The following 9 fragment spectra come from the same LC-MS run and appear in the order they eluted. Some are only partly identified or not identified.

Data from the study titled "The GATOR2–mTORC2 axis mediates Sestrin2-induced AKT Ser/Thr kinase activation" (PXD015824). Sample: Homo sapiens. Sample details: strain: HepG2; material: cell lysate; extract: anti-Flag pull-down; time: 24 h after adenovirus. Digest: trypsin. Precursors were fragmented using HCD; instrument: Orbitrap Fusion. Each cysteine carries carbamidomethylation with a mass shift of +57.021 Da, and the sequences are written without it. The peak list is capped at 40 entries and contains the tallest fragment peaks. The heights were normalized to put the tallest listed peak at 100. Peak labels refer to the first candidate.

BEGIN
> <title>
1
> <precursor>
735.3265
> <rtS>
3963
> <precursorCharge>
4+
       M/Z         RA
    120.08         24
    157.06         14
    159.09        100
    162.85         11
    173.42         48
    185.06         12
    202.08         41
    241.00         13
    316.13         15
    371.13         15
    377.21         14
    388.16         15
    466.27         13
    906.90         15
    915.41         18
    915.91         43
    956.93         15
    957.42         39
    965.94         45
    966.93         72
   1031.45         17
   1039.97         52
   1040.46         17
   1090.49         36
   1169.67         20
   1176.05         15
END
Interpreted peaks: no ion series assigned
Possible peptides: none found

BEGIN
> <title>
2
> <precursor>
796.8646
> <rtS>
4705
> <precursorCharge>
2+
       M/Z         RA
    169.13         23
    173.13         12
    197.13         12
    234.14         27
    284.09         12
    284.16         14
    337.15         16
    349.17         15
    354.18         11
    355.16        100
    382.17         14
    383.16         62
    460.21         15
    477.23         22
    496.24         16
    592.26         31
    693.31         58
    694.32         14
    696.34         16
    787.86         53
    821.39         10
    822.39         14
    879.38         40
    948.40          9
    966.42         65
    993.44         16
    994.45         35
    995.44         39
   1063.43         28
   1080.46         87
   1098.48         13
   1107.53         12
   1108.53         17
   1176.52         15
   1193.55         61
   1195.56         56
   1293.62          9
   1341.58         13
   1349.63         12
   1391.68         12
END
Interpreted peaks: no ion series assigned
Possible peptides: not identified

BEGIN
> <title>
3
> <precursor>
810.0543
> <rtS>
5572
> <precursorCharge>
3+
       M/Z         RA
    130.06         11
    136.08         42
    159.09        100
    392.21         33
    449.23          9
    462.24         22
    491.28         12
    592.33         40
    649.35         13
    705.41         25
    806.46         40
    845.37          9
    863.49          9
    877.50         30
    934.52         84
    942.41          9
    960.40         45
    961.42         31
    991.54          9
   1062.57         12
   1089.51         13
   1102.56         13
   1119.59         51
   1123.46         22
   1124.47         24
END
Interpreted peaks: no ion series assigned
Possible peptides: unassigned

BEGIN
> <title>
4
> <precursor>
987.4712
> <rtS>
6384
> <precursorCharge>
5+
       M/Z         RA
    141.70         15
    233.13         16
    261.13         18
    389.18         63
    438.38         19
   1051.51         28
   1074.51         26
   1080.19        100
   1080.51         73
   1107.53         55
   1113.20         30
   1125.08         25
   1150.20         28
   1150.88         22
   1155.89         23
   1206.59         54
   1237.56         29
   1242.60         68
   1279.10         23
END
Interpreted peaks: no ion series assigned
Possible peptides: unidentified

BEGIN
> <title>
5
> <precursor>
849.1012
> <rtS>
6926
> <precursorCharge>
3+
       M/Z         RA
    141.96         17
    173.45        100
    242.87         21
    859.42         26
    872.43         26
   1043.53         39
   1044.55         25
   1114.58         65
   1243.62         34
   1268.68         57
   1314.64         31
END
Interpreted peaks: [(859.42, "y7"), (1043.53, "y9"), (1114.58, "y10"), (1243.62, "y11"), (1314.64, "y12")]
Possible peptides:
1) GTAFVTLLNGEQAEAAINAFHQSR 0.60

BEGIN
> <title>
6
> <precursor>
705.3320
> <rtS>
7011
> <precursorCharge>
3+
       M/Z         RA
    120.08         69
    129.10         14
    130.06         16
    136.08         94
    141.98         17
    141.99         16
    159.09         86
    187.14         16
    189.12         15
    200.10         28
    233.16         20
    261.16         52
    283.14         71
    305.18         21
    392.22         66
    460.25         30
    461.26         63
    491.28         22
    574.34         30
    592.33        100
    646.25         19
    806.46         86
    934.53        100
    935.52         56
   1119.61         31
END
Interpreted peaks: no ion series assigned
Possible peptides: none found

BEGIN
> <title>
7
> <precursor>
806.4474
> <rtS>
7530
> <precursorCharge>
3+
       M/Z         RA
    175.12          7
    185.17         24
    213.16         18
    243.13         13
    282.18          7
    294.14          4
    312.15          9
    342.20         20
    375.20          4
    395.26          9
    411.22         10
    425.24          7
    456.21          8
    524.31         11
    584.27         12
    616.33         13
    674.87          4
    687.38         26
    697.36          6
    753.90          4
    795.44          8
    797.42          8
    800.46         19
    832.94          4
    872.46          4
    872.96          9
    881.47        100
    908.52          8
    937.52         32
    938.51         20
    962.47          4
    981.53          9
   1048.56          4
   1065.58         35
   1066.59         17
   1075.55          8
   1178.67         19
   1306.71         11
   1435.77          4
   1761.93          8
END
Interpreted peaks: no ion series assigned
Possible peptides: no reliable match
Several fragments fit a peptide of similar m/z: VLELSIPASAEQIQHLAGAIAER, charge 3, m/z 806.11; its peaks: y1 175.12, b2 213.16, b3 342.20, y3 375.20, y7 687.38, y8 800.46, y9 937.52, y10 1065.58, y11 1178.67, y12 1306.71, y13 1435.77, y17 1761.93

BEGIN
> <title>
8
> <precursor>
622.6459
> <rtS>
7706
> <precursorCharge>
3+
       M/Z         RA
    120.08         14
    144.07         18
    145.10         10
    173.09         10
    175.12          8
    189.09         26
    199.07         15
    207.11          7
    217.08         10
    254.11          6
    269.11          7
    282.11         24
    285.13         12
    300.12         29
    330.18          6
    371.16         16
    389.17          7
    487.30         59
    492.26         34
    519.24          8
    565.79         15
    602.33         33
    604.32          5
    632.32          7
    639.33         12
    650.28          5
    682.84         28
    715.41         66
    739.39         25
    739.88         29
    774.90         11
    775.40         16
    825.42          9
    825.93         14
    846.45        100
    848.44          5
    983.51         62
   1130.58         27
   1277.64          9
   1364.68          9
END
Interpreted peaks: no ion series assigned
Possible peptides: no peptide assigned

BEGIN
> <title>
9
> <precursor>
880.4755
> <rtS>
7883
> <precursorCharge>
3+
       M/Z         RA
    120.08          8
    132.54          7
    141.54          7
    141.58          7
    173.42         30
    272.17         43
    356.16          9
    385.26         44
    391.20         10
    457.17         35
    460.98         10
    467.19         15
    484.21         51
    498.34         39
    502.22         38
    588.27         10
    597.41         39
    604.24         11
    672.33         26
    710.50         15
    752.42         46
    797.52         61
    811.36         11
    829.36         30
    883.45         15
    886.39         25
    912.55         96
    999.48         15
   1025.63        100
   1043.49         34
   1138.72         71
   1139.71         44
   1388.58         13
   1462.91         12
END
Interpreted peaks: no ion series assigned
Possible peptides: no reliable match
Several fragments fit a peptide of similar m/z: TGGSAQPETPYSGPGLLIDSLVLLPR, charge 3, m/z 880.14; its peaks: y2 272.17, y3 385.26, y4 498.34, b6 502.22, y5 597.41, y7 797.52, b9 829.36, y8 912.55, y9 1025.63, y10 1138.72